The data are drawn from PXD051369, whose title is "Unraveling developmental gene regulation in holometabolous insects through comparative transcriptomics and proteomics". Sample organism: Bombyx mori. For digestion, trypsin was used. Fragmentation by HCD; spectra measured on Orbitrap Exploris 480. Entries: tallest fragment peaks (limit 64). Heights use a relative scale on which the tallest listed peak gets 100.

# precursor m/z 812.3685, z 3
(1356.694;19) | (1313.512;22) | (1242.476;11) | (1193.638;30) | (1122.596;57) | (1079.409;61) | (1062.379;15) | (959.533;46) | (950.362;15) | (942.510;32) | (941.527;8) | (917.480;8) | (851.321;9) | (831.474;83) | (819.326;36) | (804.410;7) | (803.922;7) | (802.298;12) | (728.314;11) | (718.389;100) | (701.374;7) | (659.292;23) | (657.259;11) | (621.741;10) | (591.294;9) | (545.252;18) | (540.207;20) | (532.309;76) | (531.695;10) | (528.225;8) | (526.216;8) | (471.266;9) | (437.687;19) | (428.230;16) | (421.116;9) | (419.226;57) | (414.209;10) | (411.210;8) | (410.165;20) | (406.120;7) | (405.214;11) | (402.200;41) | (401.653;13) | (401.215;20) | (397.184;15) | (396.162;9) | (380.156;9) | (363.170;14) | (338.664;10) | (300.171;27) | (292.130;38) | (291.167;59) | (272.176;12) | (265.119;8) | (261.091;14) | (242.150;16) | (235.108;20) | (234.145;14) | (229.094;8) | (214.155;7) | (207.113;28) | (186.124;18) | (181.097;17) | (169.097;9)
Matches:
1. NNK(cam)MNC(cam)MEYAYQLWLQGSK - fairly high
Modifications: carbamidomethylation on K3 and carbamidomethylation on C6 | Calculated monoisotopic mass: 2434.0868 Da | Precursor error: -1.3 ppm | Cleavages seen: 16 of 18 | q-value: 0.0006
Fragment ions:
(1356.694;19) "y11" | (1313.512;22) "b10" | (1242.476;11) "b9" | (1193.638;30) "y10" | (1122.596;57) "y9" | (1079.409;61) "b8" | (1062.379;15) "b8-NH3" | (959.533;46) "y8" | (950.362;15) "b7" | (942.510;32) "y8-NH3" | (941.527;8) "y8-H2O" | (917.480;8) "?" | (851.321;9) "?" | (831.474;83) "y7" | (819.326;36) "b6" | (804.410;7) "?" | (803.922;7) "?" | (802.298;12) "b6-NH3" | (728.314;11) "?" | (718.389;100) "y6" | (701.374;7) "?" | (659.292;23) "b5" | (657.259;11) "b10++" | (621.741;10) "b9++" | (591.294;9) "int YQLW" | (545.252;18) "b4" | (540.207;20) "b8++" | (532.309;76) "y5" | (531.695;10) "b8-NH3++" | (528.225;8) "b4-NH3" | (526.216;8) "?" | (471.266;9) "y8-H2O++" | (437.687;19) "?" | (428.230;16) "int QLW" | (421.116;9) "?" | (419.226;57) "y4" | (414.209;10) "b3" | (411.210;8) "?" | (410.165;20) "b6++" | (406.120;7) "int MNC(cam)" | (405.214;11) "int YQL" | (402.200;41) "y4-NH3" | (401.653;13) "b6-NH3++" | (401.215;20) "y4-H2O" | (397.184;15) "b3-NH3" | (396.162;9) "?" | (380.156;9) "?" | (363.170;14) "int AYQ" | (338.664;10) "?" | (300.171;27) "int LW" | (292.130;38) "int YQ" | (291.167;59) "y3" | (272.176;12) "int LW-CO" | (265.119;8) "?" | (261.091;14) "int ME" | (242.150;16) "int QL" | (235.108;20) "int YA" | (234.145;14) "y2" | (229.094;8) "b2" | (214.155;7) "int QL-CO" | (207.113;28) "int YA-CO" | (186.124;18) "?" | (181.097;17) "?" | (169.097;9) "?"